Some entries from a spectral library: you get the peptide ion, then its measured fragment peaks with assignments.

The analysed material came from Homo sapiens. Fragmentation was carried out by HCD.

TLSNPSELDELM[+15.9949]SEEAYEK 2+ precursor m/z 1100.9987
102.847 <9.7>
107.775 <9.6>
115.802 <8.5>
126.932 <9.6>
129.102 <12.5> <y1-18>
130.087 <13.3> <y1-17>
147.113 <19.7> <y1>
157.347 <9.2>
173.127 <10.1>
180.194 <9.2>
187.143 <88.6> <a2>
202.082 <15.3> <int SN>
207.688 <10.9>
215.138 <88.2> <b2>
270.976 <11.1>
276.155 <20.1> <y2>
296.123 <12.2>
398.200 <18.8> <b4-18>
416.216 <11.9> <b4>
427.219 <12.9> <int PSEL>
439.218 <20.4> <y3>
473.406 <10.1>
510.258 <17.3> <y4>
542.246 <12.3> <int PSELD>
583.265 <11.0> <b6-17>
639.298 <11.2> <y5>
855.364 <45.8> <y7>
884.387 <16.0> <y15-18(2+)>
885.382 <22.8>
893.392 <80.1> <y15(2+)>
893.892 <100.0> <y15(2+) isotope>
938.410 <12.2> <y8-64>
1002.402 <40.3> <y8>
1070.018 <19.3>
1092.999 <15.8>
1116.483 <15.4>
1245.541 <13.0>
1291.875 <13.5>
1359.568 <20.8> <y11>
1361.580 <13.1>
1410.611 <15.9>
1420.241 <13.3>
1455.605 <15.4> <y12-17>
1472.630 <36.9> <y12>
1473.645 <52.9> <y12 isotope>
1689.700 <17.3>
1721.796 <14.9>
1722.758 <15.3>
1785.767 <16.4> <y15>
1786.749 <50.2>
Confidence in the match: very high, 99%